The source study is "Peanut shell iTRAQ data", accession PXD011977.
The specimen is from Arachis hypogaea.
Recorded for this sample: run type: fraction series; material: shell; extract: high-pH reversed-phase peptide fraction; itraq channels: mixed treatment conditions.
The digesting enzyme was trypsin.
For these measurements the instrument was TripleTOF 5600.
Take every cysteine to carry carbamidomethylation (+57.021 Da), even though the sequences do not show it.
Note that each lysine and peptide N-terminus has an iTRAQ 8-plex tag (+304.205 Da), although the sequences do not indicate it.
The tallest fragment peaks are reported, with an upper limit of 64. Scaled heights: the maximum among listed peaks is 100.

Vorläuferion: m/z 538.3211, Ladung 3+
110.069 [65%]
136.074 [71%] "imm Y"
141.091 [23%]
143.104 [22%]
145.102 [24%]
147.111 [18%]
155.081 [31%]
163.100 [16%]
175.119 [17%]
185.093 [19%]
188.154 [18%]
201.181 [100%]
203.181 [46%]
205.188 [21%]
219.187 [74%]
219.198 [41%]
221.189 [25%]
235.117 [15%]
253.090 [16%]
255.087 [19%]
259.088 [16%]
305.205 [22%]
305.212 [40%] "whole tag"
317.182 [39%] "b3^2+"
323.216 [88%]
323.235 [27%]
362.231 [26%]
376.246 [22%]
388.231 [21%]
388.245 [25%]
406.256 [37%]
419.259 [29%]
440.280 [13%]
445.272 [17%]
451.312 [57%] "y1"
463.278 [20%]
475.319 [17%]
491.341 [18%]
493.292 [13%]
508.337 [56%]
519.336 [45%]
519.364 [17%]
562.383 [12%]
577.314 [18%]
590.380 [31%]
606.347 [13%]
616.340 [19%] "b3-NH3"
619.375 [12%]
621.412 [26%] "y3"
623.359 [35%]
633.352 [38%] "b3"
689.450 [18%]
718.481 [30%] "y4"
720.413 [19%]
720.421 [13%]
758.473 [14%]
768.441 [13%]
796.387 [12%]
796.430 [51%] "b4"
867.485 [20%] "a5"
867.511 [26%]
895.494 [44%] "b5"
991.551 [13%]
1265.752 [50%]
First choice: RGDYVPGLK
Match probability: 0.98
Precursor mass error: -8.9 ppm
Matched intensity: 23%
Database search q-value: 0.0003
Residues the ladder does not order: R1-D3, G7-L8